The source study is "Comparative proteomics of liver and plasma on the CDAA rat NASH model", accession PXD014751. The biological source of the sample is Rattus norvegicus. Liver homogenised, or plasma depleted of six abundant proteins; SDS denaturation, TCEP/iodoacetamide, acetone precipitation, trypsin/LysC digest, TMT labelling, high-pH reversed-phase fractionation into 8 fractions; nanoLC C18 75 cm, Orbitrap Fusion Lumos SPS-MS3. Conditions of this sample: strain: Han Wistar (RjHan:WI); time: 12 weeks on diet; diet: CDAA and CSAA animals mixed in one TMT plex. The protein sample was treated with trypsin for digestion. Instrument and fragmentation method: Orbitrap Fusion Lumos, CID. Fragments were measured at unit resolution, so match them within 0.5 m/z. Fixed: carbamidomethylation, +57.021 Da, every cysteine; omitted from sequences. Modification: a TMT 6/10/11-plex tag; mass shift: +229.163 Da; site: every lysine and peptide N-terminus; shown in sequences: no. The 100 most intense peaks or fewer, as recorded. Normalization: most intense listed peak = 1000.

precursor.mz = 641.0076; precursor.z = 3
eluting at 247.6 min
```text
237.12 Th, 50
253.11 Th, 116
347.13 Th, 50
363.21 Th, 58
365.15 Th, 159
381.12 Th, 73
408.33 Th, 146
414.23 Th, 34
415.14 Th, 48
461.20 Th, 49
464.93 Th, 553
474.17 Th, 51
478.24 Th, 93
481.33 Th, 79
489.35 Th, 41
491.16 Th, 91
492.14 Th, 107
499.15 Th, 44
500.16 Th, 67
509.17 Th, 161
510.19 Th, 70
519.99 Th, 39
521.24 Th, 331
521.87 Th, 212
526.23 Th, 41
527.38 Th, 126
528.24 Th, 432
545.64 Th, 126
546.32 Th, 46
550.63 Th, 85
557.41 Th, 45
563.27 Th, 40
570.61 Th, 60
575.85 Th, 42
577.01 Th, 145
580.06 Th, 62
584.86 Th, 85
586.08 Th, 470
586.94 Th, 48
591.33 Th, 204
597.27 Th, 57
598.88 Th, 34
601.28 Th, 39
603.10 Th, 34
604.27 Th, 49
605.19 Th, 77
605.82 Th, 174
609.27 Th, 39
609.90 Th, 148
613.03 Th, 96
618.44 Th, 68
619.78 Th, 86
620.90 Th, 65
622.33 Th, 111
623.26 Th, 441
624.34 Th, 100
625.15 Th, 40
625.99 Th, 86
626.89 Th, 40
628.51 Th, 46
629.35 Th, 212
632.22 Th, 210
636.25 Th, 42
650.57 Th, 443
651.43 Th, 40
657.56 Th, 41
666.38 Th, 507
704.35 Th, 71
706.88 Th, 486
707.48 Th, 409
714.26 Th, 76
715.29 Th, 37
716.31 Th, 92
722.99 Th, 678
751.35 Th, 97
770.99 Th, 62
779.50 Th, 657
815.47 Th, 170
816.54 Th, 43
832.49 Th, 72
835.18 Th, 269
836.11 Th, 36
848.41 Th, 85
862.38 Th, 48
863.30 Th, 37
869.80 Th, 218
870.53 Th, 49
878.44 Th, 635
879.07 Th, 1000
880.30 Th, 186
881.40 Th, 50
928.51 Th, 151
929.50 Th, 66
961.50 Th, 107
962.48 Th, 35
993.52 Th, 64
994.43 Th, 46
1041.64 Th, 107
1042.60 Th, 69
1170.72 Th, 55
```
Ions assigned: 253.11: y2, 381.12: y3, 509.17: y4, 622.33: y5, 751.35: y6, 993.52: y8, 500.16: b3, 716.31: b5, 815.47: b6, 408.33: b6^2+, 928.51: b7, 464.93: b7^2+, 1041.64: b8, 521.24: b8^2+, 1170.72: b9, 586.08: b9^2+, 650.57: b10^2+, 706.88: b11^2+, 835.18: b13^2+, 878.44: b14^2+, 363.21: y3-H2O, 491.16: y4-H2O, 492.14: y4-NH3, 604.27: y5-H2O, 577.01: b9-H2O^2+, 510.19: y4 isotope, 816.54: b6 isotope, 929.50: b7 isotope, 994.43: y8 isotope, 1042.60: b8 isotope
First choice: AQASEVLLEELQQSF
Posterior probability: 0.90
Formula: C82[13C]4H138N19[15N]O29
Mass error: -1.7 ppm
Matched intensity: 37%
Bond coverage: 11 of 14
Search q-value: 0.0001
Protein match: Rab GTPase-binding effector protein 1 (Rabep1, O35550)
Taxon: Rattus norvegicus
Neutral mass: 1920.001 Da
Order not fixed by the main ion series: A1-A3, S4-E5